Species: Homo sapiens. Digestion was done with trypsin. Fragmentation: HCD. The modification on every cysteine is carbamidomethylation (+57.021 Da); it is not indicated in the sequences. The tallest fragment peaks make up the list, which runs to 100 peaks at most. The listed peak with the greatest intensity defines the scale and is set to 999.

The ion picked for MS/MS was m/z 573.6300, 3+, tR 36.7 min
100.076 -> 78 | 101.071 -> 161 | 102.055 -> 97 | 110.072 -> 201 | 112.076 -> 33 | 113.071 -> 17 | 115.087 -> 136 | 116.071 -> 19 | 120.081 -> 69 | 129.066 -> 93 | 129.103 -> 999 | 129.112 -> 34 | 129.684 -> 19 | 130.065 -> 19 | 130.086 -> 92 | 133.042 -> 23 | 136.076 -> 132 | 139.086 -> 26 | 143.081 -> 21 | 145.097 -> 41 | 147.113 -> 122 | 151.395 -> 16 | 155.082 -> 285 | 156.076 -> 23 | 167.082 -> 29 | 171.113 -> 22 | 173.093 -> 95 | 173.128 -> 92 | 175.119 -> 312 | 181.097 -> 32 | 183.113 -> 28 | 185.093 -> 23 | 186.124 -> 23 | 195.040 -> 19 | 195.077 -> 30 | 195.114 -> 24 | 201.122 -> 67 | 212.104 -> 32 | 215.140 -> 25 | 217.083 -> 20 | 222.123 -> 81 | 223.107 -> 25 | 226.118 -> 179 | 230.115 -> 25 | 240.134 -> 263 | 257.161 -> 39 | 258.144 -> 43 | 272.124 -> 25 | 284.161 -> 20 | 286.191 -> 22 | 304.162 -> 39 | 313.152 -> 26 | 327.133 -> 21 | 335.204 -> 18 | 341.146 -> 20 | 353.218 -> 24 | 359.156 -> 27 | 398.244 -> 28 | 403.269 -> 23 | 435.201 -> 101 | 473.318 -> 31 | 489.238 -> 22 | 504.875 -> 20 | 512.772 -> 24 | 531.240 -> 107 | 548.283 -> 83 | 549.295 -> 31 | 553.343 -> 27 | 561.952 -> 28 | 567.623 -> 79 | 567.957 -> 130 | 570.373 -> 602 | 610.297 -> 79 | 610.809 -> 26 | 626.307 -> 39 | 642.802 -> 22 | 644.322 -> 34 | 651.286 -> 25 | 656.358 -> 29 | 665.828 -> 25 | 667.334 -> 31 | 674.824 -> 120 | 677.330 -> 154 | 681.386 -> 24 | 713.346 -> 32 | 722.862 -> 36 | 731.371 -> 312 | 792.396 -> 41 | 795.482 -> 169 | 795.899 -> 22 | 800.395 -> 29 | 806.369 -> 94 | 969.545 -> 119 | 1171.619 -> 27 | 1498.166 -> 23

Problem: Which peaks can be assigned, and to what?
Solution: 102.055 -> a_1, 129.112 -> immonium R, 175.119 -> y_1, 240.134 -> b_2-H2O, 258.144 -> b_2, 304.162 -> y_2, 353.218 -> b_3-H2O, 435.201 -> y_3, 512.772 -> b_8-H2O++, 548.283 -> y_4, 567.623 -> parent-H2O+++, 567.957 -> parent-NH3+++, 665.828 -> y_10-H2O++, 674.824 -> y_10++, 677.330 -> y_5, 722.862 -> y_11-NH3++, 731.371 -> y_11++, 806.369 -> y_6

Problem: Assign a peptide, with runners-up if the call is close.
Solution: EKIEREKEELMER
Est. probability: 99%

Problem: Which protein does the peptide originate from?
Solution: Moesin (MSN, P26038), residues 338 to 350.

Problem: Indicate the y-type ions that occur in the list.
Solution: y1, y2, y3, y4, y5, y6, y10 and y11.

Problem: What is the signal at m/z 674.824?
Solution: Ion y_10++ is the peak at m/z 674.824: the last 10 residues (EREKEELMER), charge 2+.